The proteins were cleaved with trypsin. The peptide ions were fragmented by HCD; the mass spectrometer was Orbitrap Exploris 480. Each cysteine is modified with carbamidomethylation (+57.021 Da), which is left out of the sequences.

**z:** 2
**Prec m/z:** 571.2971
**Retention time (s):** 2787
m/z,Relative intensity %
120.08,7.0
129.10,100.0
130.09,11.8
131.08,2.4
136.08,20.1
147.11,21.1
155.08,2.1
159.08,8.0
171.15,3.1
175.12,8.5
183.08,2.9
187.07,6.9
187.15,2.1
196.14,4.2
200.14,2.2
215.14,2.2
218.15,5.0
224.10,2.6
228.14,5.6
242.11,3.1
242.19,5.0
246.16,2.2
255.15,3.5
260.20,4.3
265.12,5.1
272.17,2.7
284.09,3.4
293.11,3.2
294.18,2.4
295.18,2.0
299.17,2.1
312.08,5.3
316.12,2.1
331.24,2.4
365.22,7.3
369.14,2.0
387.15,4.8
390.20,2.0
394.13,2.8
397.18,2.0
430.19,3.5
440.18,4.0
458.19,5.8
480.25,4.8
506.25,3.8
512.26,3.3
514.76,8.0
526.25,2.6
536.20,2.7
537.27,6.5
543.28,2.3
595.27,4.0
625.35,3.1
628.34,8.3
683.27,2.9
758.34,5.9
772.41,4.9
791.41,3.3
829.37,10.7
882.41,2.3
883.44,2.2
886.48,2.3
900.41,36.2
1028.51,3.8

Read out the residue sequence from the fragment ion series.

From precursor m/z 571.2971 and charge 2+, the neutral mass comes to 1140.580 Da.

y series, read from the C-terminus, beginning at water plus a proton (19.018):
y1 147.11: +128.09 = K
y2 218.15: +71.04 = A
y3 365.22: +147.07 = F
y4 480.25: +115.03 = D
y5 595.27: +115.02 = D
y6 758.34: +163.07 = Y
y7 829.37: +71.03 = A
y8 900.41: +71.04 = A
y9 1028.51: +128.10 = K
Last y ion to MH+: 113.08 = L/I

Sequence matched: IKAAYDDFAK (theoretical mass 1140.582 Da). The mass differences alone cannot distinguish L from I.

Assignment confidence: very high, 99%
Assignments: 120.08 imm(F); 129.10 y1-18; 130.09 y1-17; 136.08 imm(Y); 147.11 y1; 200.14 y2-18; 218.15 y2; 242.19 b2; 365.22 y3; 394.13 YDD internal; 480.25 y4; 506.25 y9-17^2; 514.76 y9^2; 595.27 y5; 758.34 y6; 829.37 y7; 882.41 y8-18; 900.41 y8; 1028.51 y9